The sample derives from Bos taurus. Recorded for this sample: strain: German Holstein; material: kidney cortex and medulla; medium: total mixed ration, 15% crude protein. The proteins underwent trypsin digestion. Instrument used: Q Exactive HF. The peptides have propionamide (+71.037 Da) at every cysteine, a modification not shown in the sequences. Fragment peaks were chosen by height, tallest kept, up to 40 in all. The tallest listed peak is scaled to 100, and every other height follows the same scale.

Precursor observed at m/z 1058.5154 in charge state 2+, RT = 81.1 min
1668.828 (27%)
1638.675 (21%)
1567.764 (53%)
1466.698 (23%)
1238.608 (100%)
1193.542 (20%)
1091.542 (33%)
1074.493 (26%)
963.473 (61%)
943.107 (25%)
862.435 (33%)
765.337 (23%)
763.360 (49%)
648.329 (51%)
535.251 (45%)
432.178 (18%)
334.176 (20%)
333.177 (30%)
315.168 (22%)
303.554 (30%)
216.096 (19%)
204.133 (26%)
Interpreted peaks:
m/z 204.13: y2 +GK
m/z 333.18: y3 +E
m/z 535.25: y4 +W[Oxidation]
m/z 648.33: y5 +L
m/z 763.36: y6 +D
m/z 862.44: y7 +V
m/z 963.47: y8 +T
m/z 1091.54: y9 +Q
m/z 1238.61: y10 +F
m/z 1466.70: y12 +DI
m/z 1567.76: y13 +T
m/z 1668.83: y14 +T
m/z 334.18: b3 +YGI
m/z 765.34: b7
m/z 315.17: y3-H2O
m/z 1074.49: y9-NH3
m/z 216.10: internal NT
Sequence: YGINTTDIFQTVDLW[Oxidation]EGK, 90%
Modifications: oxidation on W15 | Molecular formula: C96H142N22O32 | Precursor mass error: +0.1 ppm | Matched intensity: 85% | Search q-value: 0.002 | Precursor neutral mass: 2115.016 Da